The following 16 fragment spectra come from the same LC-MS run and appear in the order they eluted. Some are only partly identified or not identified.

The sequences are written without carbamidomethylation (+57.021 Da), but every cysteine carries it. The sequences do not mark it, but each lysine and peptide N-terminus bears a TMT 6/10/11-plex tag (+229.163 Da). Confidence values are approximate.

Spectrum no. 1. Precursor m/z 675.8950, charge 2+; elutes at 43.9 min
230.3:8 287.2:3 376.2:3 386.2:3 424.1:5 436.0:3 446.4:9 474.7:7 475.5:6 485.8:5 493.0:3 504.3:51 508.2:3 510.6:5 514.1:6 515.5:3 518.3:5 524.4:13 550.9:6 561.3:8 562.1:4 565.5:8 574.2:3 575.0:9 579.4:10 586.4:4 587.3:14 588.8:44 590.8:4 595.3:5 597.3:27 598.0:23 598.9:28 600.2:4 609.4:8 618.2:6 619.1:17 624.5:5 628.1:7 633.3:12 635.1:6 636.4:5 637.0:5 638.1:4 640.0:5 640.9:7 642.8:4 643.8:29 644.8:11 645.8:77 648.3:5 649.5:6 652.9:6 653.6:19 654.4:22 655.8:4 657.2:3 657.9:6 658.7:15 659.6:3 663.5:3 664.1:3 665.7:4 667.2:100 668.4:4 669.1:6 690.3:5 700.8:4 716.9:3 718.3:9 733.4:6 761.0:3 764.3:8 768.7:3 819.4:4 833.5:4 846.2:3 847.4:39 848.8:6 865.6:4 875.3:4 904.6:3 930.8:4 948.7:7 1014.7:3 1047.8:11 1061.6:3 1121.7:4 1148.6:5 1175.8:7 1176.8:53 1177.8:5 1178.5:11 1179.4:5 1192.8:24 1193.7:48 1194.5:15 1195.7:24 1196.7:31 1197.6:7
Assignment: KMETVER - favoured, 70%
Peak annotations: 667.2 (precursor-H2O++), 1176.8 (b6+), 504.3 (y4+), 588.8 (b6++), 847.4 (b3+), 587.3 (b1+), 524.4 (b5++), 633.3 (y5+), 1047.8 (b5+), 718.3 (b2+), 764.3 (y6+), 1177.8 (b6+ 13C), 819.4 (a3+), 386.2 (y3-NH3+)

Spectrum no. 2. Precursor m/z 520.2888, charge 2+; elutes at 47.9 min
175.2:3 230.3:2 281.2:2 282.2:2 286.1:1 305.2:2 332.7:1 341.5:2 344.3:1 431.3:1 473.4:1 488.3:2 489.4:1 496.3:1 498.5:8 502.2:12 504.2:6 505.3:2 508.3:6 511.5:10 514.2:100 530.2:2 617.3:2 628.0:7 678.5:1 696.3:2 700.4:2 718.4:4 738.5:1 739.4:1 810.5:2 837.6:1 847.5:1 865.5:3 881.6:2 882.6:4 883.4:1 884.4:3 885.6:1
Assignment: NSVSTFR - probable, 90%
Theoretical neutral mass: 1038.5661 Da; Share of listed intensity explained: 18%; Protein match: Cilia- and flagella-associated protein 44 (PAPYR_294, A0ABQ8UVC0)
Peak annotations: 502.2 (a3+), 511.5 (precursor-H2O++), 718.4 (b5+), 865.5 (b6+), 175.2 (y1+), 617.3 (b4+), 530.2 (b3+)

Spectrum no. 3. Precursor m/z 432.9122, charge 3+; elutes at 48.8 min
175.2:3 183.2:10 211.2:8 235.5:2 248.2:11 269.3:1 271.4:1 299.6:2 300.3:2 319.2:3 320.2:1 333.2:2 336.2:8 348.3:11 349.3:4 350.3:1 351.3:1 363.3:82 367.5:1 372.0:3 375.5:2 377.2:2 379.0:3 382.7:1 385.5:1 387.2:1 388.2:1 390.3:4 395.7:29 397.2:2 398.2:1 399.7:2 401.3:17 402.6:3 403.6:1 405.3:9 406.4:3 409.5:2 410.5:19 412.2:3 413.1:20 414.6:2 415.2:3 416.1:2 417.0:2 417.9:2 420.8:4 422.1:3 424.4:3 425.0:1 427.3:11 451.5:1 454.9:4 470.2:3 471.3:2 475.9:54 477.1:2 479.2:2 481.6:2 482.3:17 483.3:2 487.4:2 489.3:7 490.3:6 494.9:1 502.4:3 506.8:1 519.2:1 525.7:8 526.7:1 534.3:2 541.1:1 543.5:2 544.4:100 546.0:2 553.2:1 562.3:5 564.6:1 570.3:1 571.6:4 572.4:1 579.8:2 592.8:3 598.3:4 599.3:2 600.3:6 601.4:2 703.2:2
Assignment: ADALVGAHSAR - favoured, 70%
Peak annotations: 427.3 (precursor-H2O+++), 405.3 (b7-H2O++), 600.3 (b4+), 598.3 (y6+), 470.2 (y4+), 175.2 (y1+), 601.4 (b4+ 13C), 599.3 (y6+ 13C)

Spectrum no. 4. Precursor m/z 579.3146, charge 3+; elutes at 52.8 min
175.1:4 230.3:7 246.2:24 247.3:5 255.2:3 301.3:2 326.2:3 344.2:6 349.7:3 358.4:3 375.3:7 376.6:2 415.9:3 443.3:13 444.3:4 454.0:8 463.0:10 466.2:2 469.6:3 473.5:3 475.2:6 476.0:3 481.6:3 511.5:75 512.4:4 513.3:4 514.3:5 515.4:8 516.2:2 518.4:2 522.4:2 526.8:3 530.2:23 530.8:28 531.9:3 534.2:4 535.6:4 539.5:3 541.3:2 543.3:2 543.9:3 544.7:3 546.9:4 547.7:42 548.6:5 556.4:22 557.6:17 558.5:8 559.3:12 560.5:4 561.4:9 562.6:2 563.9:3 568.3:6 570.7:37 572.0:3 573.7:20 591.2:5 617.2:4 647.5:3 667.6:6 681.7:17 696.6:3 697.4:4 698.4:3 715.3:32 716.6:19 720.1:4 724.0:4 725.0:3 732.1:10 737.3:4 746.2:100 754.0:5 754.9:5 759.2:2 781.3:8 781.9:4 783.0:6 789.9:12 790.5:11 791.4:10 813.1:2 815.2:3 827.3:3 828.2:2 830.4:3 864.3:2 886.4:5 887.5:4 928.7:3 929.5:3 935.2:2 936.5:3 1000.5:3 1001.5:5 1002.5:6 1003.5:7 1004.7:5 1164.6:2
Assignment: NVIPPRDPNEEAR - probable, 95%
Theoretical neutral mass: 1734.9216 Da; Share of listed intensity explained: 40%; Protein match: RNA helicase (PAPYR_5201, A0ABQ8UI66)
Peak annotations: 746.2 (b11++), 511.5 (b7++), 715.3 (y6+), 246.2 (y2+), 556.4 (b3+), 573.7 (precursor-H2O+++), 681.7 (b10++), 443.3 (b2+), 781.3 (b12++), 375.3 (y3+), 344.2 (b1+), 175.1 (y1+), 444.3 (b2+ 13C), 830.4 (y7+)

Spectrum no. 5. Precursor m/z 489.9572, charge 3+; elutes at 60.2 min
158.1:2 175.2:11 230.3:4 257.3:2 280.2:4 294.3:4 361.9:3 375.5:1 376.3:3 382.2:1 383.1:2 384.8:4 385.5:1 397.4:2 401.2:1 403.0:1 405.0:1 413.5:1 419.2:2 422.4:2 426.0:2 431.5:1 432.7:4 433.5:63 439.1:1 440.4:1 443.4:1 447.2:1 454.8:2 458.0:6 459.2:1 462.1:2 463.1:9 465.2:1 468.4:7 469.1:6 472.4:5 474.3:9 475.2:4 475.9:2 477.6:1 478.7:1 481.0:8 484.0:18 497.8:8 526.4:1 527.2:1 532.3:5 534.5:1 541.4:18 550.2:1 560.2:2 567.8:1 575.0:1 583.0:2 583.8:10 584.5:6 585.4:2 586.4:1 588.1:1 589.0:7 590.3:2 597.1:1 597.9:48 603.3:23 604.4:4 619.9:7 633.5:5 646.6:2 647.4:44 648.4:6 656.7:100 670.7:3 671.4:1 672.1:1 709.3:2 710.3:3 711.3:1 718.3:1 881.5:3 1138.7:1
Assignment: KYDESLVR - secure, 98%
Theoretical neutral mass: 1466.8499 Da; Share of listed intensity explained: 49%; Protein match: peptidylprolyl isomerase (PAPYR_3419, A0ABQ8UMI2)
Peak annotations: 433.5 (b3++), 597.9 (b6++), 647.4 (b7++), 603.3 (y5+), 541.4 (b5++), 484.0 (precursor-H2O+++), 175.2 (y1+), 474.3 (y4+), 497.8 (b4++), 589.0 (b6-H2O++), 532.3 (b5-H2O++), 604.4 (y5+ 13C), 881.5 (y7+), 158.1 (y1-NH3+)

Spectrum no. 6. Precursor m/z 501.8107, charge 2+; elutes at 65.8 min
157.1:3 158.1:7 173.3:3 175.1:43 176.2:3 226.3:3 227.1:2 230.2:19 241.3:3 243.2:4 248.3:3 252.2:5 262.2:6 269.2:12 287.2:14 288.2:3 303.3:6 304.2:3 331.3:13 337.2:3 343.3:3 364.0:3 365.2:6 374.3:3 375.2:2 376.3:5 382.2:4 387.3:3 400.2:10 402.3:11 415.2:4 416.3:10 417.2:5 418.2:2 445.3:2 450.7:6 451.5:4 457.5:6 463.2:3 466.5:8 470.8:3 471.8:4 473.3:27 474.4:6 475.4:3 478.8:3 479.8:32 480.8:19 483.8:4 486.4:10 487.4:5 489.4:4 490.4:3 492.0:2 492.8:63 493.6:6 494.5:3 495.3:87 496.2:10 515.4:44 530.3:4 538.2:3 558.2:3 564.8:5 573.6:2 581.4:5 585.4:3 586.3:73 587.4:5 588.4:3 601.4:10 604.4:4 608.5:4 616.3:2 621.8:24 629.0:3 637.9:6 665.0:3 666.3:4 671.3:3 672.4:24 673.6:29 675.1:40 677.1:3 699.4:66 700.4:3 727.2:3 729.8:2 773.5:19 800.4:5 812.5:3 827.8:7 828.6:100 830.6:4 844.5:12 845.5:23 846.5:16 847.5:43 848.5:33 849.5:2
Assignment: TAALLER - probable, 85%
Theoretical neutral mass: 1001.6072 Da; Share of listed intensity explained: 40%; Protein match: Flagellar outer dynein arm-docking complex protein 1 (PAPYR_311, A0ABQ8UVE0)
Peak annotations: 828.6 (b6+), 586.3 (b4+), 699.4 (b5+), 492.8 (precursor-H2O++), 175.1 (y1+), 473.3 (b3+), 672.4 (y6+), 331.3 (b1+), 402.3 (b2+), 601.4 (y5+), 400.2 (y3-NH3+), 158.1 (y1-NH3+), 303.3 (a1+), 474.4 (b3+ 13C), 587.4 (b4+ 13C), 417.2 (y3+), 530.3 (y4+), 700.4 (b5+ 13C), 157.1 (y1-H2O+), 374.3 (a2+), 445.3 (a3+)

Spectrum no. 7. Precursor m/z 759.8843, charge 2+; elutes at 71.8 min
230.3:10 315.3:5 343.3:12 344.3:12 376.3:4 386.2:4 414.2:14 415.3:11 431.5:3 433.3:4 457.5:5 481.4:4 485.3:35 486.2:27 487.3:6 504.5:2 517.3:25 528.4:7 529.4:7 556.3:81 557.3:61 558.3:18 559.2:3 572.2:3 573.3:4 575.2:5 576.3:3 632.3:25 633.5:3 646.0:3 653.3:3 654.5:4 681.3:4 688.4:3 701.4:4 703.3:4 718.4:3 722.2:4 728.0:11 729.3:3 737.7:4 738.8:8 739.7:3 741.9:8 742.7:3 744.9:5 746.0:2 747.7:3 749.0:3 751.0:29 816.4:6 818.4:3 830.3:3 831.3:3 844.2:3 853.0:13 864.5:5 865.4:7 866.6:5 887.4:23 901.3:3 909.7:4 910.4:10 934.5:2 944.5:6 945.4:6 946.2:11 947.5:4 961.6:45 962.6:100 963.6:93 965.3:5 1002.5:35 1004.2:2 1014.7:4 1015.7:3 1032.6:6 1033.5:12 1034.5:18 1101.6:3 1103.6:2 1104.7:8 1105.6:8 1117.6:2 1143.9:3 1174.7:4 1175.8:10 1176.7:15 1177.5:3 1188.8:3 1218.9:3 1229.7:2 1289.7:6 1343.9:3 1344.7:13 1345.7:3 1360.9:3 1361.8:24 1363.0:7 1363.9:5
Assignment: TADDLAGEVQDR - probable, 90%
Theoretical neutral mass: 1517.7525 Da; Share of listed intensity explained: 17%; Protein match: non-specific serine/threonine protein kinase (PAPYR_1047, A0ABQ8UTG0)
Peak annotations: 1002.5 (y9+), 751.0 (precursor-H2O++), 632.3 (b4+), 517.3 (y4+ or b3+), 887.4 (y8+), 1344.7 (b11+), 343.3 (y6-H2O++), 816.4 (b6+), 703.3 (y6+), 1101.6 (b9+), 1345.7 (b11+ 13C), 1229.7 (b10+), 1117.6 (y10+)

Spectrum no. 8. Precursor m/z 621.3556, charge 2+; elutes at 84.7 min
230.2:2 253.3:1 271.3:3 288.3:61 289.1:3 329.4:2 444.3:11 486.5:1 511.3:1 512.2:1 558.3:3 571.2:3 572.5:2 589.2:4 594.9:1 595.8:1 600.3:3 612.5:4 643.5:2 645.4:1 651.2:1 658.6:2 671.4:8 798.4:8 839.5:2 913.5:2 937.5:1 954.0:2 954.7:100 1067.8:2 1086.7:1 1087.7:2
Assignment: VDNLPADIR - probable, 90%
Theoretical neutral mass: 1240.6978 Da; Share of listed intensity explained: 84%; Protein match: NYN domain-containing protein (PAPYR_2716, A0ABQ8UR02)
Peak annotations: 954.7 (b7+), 288.3 (y2+), 444.3 (b2+), 671.4 (b4+), 798.4 (y7+), 612.5 (precursor-H2O++), 271.3 (y2-NH3+), 571.2 (y5+), 558.3 (b3+), 913.5 (y8+)

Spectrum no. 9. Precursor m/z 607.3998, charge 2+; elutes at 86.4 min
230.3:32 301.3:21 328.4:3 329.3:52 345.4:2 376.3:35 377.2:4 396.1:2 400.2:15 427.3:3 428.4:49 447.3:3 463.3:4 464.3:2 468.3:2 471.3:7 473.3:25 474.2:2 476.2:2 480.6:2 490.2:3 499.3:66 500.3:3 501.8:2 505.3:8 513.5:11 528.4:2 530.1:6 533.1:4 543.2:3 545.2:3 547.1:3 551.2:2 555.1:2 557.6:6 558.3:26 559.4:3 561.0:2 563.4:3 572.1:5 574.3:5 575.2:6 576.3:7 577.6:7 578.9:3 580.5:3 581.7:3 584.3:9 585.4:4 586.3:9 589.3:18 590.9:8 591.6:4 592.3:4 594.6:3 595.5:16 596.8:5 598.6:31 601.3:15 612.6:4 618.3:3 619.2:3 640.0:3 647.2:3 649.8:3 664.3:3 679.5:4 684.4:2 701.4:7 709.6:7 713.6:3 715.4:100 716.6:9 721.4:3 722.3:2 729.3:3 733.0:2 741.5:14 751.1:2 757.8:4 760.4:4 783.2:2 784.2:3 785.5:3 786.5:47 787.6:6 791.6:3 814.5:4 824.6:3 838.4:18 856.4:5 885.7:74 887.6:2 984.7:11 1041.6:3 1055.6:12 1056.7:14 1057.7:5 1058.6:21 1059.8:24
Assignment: VALVEPK - favoured, 70%
Peak annotations: 885.7 (y6+), 329.3 (b1+), 376.3 (y1+), 598.6 (precursor-H2O++), 473.3 (y2+), 301.3 (a1+), 838.4 (b6+), 400.2 (b2+), 741.5 (b5+), 513.5 (b3+), 584.3 (y3-H2O+), 701.4 (y4+), 377.2 (y1+ 13C), 814.5 (y5+), 684.4 (y4-NH3+), 474.2 (y2+ 13C)

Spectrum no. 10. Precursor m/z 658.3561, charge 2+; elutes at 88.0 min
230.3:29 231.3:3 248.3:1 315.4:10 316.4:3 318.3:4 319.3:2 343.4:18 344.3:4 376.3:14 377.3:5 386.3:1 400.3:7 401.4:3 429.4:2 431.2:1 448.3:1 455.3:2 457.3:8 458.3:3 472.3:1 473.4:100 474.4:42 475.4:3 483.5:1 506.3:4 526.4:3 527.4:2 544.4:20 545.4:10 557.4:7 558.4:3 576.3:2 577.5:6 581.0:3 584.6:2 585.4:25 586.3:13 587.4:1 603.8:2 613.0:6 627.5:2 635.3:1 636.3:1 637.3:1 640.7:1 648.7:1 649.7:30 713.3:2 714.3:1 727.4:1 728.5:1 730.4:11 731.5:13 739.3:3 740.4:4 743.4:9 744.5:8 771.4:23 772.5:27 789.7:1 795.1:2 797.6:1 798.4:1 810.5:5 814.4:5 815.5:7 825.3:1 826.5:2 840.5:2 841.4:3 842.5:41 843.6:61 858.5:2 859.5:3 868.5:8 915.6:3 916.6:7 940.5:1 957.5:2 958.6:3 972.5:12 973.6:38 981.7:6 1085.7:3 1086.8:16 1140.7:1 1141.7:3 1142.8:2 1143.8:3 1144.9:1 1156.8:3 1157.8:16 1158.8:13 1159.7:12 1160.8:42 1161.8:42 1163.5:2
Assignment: LYAYQLCR - probable, 90%
Theoretical neutral mass: 1314.6957 Da; Share of listed intensity explained: 12%; Protein match: Glycogen synthase kinase-3 beta (PAPYR_8683, A0ABQ8UA18)
Peak annotations: 973.6 (y7+), 343.4 (b1+), 315.4 (a1+), 868.5 (b5+), 577.5 (b3+), 981.7 (b6+), 810.5 (y6+), 740.4 (b4+), 318.3 (y2-NH3+), 506.3 (b2+), 1141.7 (b7+), 739.3 (y5+), 1142.8 (b7+ 13C)

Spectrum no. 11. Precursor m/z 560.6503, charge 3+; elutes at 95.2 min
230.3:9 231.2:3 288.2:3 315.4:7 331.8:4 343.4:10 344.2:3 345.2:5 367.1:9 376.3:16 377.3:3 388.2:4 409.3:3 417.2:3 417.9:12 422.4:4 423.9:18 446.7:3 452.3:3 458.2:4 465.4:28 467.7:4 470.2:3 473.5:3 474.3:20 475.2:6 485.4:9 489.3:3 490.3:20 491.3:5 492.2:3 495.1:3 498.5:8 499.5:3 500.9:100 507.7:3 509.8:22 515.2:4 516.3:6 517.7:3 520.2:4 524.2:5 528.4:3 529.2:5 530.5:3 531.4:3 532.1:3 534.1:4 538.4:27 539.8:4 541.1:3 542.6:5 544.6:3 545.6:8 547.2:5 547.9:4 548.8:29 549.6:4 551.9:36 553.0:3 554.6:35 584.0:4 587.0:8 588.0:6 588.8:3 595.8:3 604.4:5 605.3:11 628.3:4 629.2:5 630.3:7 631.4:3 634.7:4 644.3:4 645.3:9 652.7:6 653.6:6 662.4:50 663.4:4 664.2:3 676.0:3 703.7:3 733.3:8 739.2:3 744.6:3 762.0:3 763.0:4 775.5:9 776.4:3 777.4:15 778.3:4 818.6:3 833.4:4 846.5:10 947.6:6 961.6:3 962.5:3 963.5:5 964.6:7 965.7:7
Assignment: VVAEFATAGDNK - secure, 99%
Theoretical neutral mass: 1678.9296 Da; Share of listed intensity explained: 53%; Protein match: Cilia- and flagella-associated protein 44 (PAPYR_294, A0ABQ8UVC0)
Peak annotations: 500.9 (b8-H2O++), 662.4 (y4+), 554.6 (precursor-H2O+++), 465.4 (b7-H2O++), 538.4 (b9++), 509.8 (b8++), 490.3 (y2+), 474.3 (b7++), 423.9 (b6++), 376.3 (y1+), 417.9 (y6++), 605.3 (y3+), 846.5 (b6+), 645.3 (y4-NH3+), 775.5 (b5+), 367.1 (y5++), 587.0 (b10-H2O++), 733.3 (y5+), 947.6 (b7+), 491.3 (y2+ 13C), 663.4 (y4+ 13C), 377.3 (y1+ 13C), 776.4 (b5+ 13C)

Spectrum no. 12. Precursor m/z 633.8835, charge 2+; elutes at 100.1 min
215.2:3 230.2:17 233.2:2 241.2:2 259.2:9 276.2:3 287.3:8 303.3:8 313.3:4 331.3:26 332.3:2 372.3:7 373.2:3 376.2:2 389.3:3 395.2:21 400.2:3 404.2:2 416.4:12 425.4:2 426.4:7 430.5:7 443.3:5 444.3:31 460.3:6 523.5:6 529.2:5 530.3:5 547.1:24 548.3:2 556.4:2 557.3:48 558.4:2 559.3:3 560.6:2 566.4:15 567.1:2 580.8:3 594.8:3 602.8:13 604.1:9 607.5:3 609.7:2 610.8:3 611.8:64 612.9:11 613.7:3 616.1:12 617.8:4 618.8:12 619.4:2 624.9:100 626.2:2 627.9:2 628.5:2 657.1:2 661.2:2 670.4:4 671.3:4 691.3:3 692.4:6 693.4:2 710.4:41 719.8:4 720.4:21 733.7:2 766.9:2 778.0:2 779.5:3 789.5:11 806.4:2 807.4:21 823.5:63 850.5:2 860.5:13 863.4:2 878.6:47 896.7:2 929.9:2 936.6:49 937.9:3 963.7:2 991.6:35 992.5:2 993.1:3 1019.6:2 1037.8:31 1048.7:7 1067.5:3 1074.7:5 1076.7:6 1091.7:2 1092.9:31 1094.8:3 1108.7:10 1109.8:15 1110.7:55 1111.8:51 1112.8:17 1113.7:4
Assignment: TILYSALTR - secure, 99%
Theoretical neutral mass: 1265.7546 Da; Share of listed intensity explained: 52%; Protein match: COP9 signalosome complex subunit 7b (PAPYR_3874, A0ABQ8ULT3)
Peak annotations: 624.9 (precursor-H2O++), 823.5 (y7+), 936.6 (y8+), 557.3 (b3+), 878.6 (b6+), 710.4 (y6+), 991.6 (b7+), 1092.9 (b8+), 444.3 (b2+), 331.3 (b1+), 807.4 (b5+), 720.4 (b4+), 860.5 (b6-H2O+), 416.4 (a2+), 789.5 (b5-H2O+), 259.2 (y2-NH3+), 303.3 (a1+), 426.4 (b2-H2O+), 372.3 (y3-NH3+), 460.3 (y4+), 443.3 (y4-NH3+), 1074.7 (b8-H2O+), 276.2 (y2+), 389.3 (y3+), 558.4 (b3+ 13C), 992.5 (b7+ 13C)

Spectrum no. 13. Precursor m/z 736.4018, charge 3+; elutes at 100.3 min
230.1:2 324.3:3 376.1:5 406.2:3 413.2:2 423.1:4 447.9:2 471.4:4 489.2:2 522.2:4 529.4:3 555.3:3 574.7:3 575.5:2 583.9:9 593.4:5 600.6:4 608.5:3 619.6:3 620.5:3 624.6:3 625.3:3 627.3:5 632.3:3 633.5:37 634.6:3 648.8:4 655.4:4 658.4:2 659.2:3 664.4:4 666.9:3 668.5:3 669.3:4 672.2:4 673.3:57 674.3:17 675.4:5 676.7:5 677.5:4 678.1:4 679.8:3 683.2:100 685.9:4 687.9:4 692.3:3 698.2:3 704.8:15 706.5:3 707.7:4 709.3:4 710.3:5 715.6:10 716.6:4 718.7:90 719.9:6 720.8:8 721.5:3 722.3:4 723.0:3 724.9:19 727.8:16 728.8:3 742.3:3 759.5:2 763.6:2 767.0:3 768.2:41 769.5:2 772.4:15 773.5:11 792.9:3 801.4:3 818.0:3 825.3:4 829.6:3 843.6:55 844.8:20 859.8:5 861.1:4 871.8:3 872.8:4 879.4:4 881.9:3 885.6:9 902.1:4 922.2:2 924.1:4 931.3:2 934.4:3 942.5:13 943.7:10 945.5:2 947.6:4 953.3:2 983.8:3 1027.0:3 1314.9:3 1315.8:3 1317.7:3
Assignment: TPADQTPPEVVAVPAVSSGR - favoured, 80%
Peak annotations: 683.2 (y14++ or b11++), 718.7 (b12++), 673.3 (y7+), 843.6 (y9+ or b6+), 768.2 (b13++), 633.5 (b10++), 674.3 (y7+ 13C), 772.4 (y8+), 942.5 (y10+), 943.7 (y10+ 13C), 583.9 (b9++), 655.4 (y7-H2O+), 406.2 (y4+)

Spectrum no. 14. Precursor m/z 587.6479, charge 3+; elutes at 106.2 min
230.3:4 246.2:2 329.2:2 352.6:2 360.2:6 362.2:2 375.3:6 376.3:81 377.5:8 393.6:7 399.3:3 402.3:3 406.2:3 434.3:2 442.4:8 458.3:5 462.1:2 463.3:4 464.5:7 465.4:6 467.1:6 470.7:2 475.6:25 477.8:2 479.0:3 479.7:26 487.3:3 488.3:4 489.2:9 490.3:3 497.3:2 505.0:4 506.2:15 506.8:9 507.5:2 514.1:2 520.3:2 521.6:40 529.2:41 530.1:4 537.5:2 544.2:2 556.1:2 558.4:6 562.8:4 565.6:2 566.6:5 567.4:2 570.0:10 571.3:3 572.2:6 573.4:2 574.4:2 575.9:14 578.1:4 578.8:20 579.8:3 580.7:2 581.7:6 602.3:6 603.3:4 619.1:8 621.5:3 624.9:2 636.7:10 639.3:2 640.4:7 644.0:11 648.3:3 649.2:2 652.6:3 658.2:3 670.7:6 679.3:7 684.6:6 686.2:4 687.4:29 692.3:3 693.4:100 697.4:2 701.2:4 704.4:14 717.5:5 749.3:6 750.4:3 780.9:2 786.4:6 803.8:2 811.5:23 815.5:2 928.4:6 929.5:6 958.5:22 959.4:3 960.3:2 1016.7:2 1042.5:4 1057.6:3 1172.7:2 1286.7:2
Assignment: TMEGYFVDNVK - probable, 95%
Theoretical neutral mass: 1759.9221 Da; Share of listed intensity explained: 48%; Protein match: Lysosomal alpha-mannosidase (PAPYR_630, A0ABQ8UYI2)
Peak annotations: 693.4 (b10++), 376.3 (y1+), 529.2 (b7++), 687.4 (y4-NH3+), 479.7 (b6++), 475.6 (y2+ or y6++), 811.5 (b5+), 958.5 (b6+), 704.4 (y4+), 644.0 (b9++), 402.3 (y5++), 959.4 (b6+ 13C), 648.3 (b4+), 1057.6 (b7+), 1172.7 (b8+), 1286.7 (b9+)

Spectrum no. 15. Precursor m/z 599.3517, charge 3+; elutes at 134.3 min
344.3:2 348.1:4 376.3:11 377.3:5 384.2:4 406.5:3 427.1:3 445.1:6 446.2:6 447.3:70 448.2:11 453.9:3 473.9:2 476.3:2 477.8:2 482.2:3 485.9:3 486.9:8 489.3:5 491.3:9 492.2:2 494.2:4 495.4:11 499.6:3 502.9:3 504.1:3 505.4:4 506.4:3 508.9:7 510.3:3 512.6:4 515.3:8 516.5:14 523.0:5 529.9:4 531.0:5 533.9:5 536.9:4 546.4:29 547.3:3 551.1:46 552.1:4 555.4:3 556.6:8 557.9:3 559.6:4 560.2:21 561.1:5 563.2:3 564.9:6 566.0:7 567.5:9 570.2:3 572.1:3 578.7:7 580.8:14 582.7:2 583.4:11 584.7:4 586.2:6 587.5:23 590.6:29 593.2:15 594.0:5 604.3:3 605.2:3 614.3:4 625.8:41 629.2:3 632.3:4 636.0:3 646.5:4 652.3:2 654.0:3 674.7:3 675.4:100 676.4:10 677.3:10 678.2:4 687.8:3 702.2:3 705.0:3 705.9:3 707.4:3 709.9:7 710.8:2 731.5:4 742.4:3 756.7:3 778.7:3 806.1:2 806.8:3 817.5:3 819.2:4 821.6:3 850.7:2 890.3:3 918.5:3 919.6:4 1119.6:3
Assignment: unknown

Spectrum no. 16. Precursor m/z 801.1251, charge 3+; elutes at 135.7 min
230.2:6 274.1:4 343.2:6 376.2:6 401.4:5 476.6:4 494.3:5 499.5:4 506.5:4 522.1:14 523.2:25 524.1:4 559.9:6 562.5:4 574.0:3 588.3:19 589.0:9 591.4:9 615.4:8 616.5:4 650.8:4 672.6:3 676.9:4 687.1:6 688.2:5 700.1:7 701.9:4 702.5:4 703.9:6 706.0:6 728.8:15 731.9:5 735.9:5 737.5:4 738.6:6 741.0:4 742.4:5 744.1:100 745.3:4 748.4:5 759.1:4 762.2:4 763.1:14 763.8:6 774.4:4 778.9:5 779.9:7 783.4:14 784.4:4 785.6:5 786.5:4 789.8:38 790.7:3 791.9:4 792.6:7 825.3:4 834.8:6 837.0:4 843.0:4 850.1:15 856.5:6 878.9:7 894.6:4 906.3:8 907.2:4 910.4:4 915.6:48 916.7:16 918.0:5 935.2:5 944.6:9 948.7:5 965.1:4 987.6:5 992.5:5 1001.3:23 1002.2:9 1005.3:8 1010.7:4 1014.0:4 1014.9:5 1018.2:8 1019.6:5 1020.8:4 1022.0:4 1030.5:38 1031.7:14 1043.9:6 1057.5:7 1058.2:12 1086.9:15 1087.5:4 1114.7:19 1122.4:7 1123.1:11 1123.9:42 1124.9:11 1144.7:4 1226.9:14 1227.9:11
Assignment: IGSQLAGYRPVDLVMGNIIR - probable, 90%
Theoretical neutral mass: 2400.3514 Da; Share of listed intensity explained: 33%; Protein match: Translation initiation factor eIF2B subunit beta (PAPYR_7893, A0ABQ8UGE5)
Peak annotations: 744.1 (b12++), 915.6 (y8+), 1030.5 (y9+ or y19++), 1001.3 (b17++), 916.7 (y8+ 13C), 850.1 (b14++), 728.8 (b5+), 1226.9 (y11+), 1227.9 (y11+ 13C), 615.4 (b4+), 856.5 (b7+), 401.4 (y3+), 1019.6 (b8+), 616.5 (b4+ 13C)

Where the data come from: The specimen is from Paratrimastix pyriformis. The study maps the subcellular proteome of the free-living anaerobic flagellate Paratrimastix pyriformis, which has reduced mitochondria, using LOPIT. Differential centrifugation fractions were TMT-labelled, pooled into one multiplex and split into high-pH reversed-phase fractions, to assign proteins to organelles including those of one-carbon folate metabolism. Sample details: material: cells; tmt channels: differential centrifugation subcellular fractions (LOPIT). For digestion, trypsin was used. Mass spectrometer Orbitrap Fusion, fragmentation CID. Expect fragment mass errors of up to 0.5 m/z.